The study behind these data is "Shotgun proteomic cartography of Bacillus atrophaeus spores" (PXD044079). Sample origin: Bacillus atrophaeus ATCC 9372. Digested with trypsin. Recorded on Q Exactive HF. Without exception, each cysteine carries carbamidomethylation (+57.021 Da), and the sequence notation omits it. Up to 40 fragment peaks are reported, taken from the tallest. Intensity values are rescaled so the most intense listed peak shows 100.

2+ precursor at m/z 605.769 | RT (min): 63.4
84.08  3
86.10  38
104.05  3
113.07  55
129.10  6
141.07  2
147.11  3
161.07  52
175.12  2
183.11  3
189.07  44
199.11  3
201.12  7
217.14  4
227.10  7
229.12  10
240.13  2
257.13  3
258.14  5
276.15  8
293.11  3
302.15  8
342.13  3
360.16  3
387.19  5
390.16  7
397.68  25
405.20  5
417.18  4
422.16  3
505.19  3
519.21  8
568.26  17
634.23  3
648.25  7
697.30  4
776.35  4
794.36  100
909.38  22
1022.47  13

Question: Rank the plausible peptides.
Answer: GMLDPEYEEK (prob. 0.99)

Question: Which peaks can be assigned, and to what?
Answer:
| m/z | ion |
|---|---|
| 84.08 | immonium K-NH3 |
| 86.10 | immonium L/I |
| 104.05 | immonium M |
| 129.10 | y1-H2O |
| 147.11 | y1 |
| 161.07 | a2 |
| 189.07 | b2 |
| 199.11 | int PE-CO |
| 201.12 | int LD-CO |
| 227.10 | int PE |
| 229.12 | int LD |
| 258.14 | y2-H2O |
| 276.15 | y2 |
| 293.11 | int EY |
| 302.15 | b3 |
| 342.13 | int DPE |
| 360.16 | int MLD |
| 387.19 | y3-H2O |
| 390.16 | int PEY |
| 397.68 | y6++ |
| 405.20 | y3 |
| 417.18 | b4 |
| 422.16 | int EYE |
| 505.19 | int DPEY |
| 519.21 | int PEYE |
| 568.26 | y4 |
| 648.25 | int PEYEE |
| 697.30 | y5 |
| 776.35 | y6-H2O |
| 794.36 | y6 |
| 909.38 | y7 |
| 1022.47 | y8 |

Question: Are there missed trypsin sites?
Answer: The peptide contains none.

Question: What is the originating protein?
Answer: Translation initiation factor IF-2 (infB, A0ABM5LWF1), residues 616 to 625.